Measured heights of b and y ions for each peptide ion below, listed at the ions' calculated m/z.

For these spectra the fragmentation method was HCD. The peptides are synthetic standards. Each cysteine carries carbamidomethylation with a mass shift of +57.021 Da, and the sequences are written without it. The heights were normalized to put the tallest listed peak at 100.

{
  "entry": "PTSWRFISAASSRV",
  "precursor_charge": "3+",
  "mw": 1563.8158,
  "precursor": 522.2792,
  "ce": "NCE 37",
  "x": [118.086, 199.108, 274.187, 314.664, 361.219, 388.198, 448.251, 519.289, 547.309, 590.326, 628.320, 640.349, 677.358, 683.865, 734.389, 775.389, 790.442, 937.510],
  "y": [14.6, 9.5, 1.6, 6.9, 3.4, 6.5, 12.1, 17.6, 4.4, 12.0, 3.1, 11.6, 34.2, 68.9, 100.0, 4.4, 7.6, 13.2],
  "annotation": ["y1", "b2", "y2", "b5++", "y3", "b6++", "y4", "y5", "y10++", "y6", "b5", "y11++", "y7", "y12++", "y13++", "b6", "y8", "y9"]
}

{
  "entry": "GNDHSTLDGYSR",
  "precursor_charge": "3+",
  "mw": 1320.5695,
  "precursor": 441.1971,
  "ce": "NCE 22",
  "x": [172.072, 175.119, 213.111, 241.622, 262.151, 299.135, 355.677, 363.164, 420.678, 425.214, 449.188, 482.236, 575.760, 597.263, 612.237, 710.347, 725.321, 840.348, 897.370],
  "y": [4.1, 3.8, 4.1, 6.3, 34.0, 18.7, 3.6, 4.2, 29.4, 23.4, 5.5, 72.9, 5.8, 100.0, 20.0, 3.9, 13.4, 4.5, 6.3],
  "annotation": ["b2", "y1", "y3++", "y4++", "y2", "y5++", "y6++", "b7++", "b8++", "y3", "b9++", "y4", "y10++", "y5", "b6", "y6", "b7", "b8", "b9"]
}

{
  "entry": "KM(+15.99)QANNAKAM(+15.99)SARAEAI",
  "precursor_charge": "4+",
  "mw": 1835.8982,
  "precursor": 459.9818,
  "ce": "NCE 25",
  "x": [132.102, 202.602, 203.139, 238.120, 276.138, 295.142, 352.163, 374.179, 387.682, 404.196, 451.729, 475.233, 478.903, 487.248, 502.582, 532.282, 545.596, 559.320, 560.766, 567.800, 569.275, 570.275, 589.276, 604.282, 624.822, 681.843, 703.319, 717.389, 774.356, 817.891, 864.424, 902.451, 935.461],
  "y": [15.1, 0.4, 3.0, 0.2, 0.9, 0.8, 1.8, 0.2, 1.4, 2.3, 0.2, 1.8, 0.9, 1.4, 0.9, 2.7, 47.8, 1.3, 0.4, 3.1, 100.0, 5.1, 1.2, 0.4, 4.3, 0.9, 1.1, 0.5, 1.3, 2.4, 0.2, 0.3, 0.5],
  "annotation": ["y1", "b3++", "y2", "b4++", "b2", "b5++", "b6++", "b10+++", "b7++", "b3", "b8++", "b4", "b13+++", "b9++", "b14+++", "y10++", "b15+++", "y5", "b10++", "y11++", "b16+++", "y16+++", "b5", "b11++", "y12++", "y13++", "b6", "y7", "b7", "b15++", "y8", "b8", "y9"]
}

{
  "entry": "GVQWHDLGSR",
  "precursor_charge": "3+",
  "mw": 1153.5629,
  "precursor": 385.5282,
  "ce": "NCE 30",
  "x": [157.097, 175.119, 319.172, 342.675, 432.257, 435.714, 490.733, 547.283, 684.342],
  "y": [32.1, 52.3, 38.6, 100.0, 71.5, 23.1, 75.0, 96.8, 82.8],
  "annotation": ["b2", "y1", "y3", "y6++", "y4", "y7++", "b9++", "y5", "y6"]
}

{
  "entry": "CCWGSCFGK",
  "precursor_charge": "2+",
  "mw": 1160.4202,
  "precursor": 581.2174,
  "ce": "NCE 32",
  "x": [147.113, 204.134, 321.069, 351.203, 501.202, 507.148, 511.233, 598.265, 655.287, 841.366, 1001.397],
  "y": [36.3, 35.9, 48.9, 23.6, 3.6, 8.6, 16.2, 18.0, 83.7, 100.0, 18.9],
  "annotation": ["y1", "y2", "b2", "y3", "y8++", "b3", "y4", "y5", "y6", "y7", "y8"]
}

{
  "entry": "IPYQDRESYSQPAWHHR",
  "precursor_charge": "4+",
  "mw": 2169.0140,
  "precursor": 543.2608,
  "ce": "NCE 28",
  "x": [175.119, 211.144, 225.122, 312.178, 318.162, 402.207, 449.237, 495.238, 509.752, 518.583, 556.926, 599.612, 620.286, 620.288, 634.800, 635.316, 653.966, 684.315, 686.317, 706.353, 777.371, 803.406, 898.914, 980.446],
  "y": [10.2, 5.4, 4.6, 10.5, 2.5, 33.3, 11.8, 1.1, 3.7, 3.5, 1.3, 18.0, 3.8, 3.8, 1.1, 22.3, 42.3, 9.2, 100.0, 6.3, 3.0, 35.7, 6.2, 1.5],
  "annotation": ["y1", "b2", "y3++", "y2", "y4++", "y6++", "y3", "b8++", "y8++", "y12+++", "y13+++", "y14+++", "b10++", "b15+++", "y10++", "y4", "y15+++", "b11++", "y16+++", "y5", "y12++", "y6", "y14++", "y15++"]
}

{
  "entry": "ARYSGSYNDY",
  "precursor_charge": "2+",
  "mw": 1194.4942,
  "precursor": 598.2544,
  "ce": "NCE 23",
  "x": [182.081, 228.146, 297.108, 391.209, 393.182, 411.151, 450.204, 478.241, 507.717, 535.262, 574.214, 622.294, 661.246, 718.268, 785.358, 805.300, 899.401, 968.363, 1014.428],
  "y": [59.4, 9.1, 61.3, 6.9, 1.6, 15.4, 10.0, 16.6, 61.6, 19.1, 5.8, 58.2, 1.9, 1.5, 75.1, 1.2, 85.8, 2.7, 100.0],
  "annotation": ["y1", "b2", "y2", "b3", "b7++", "y3", "b8++", "b4", "b9++", "b5", "y4", "b6", "y5", "y6", "b7", "y7", "b8", "y8", "b9"]
}

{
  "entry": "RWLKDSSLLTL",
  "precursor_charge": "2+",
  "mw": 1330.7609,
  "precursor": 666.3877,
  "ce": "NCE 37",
  "x": [132.102, 233.150, 343.188, 350.200, 393.716, 456.272, 493.775, 584.367, 699.394, 786.426, 873.458, 986.542, 1099.626],
  "y": [22.7, 100.0, 10.7, 10.7, 15.3, 67.9, 13.4, 33.0, 73.5, 16.3, 29.7, 82.7, 31.6],
  "annotation": ["y1", "y2", "b2", "b5++", "b6++", "b3", "b8++", "b4", "b5", "b6", "b7", "b8", "b9"]
}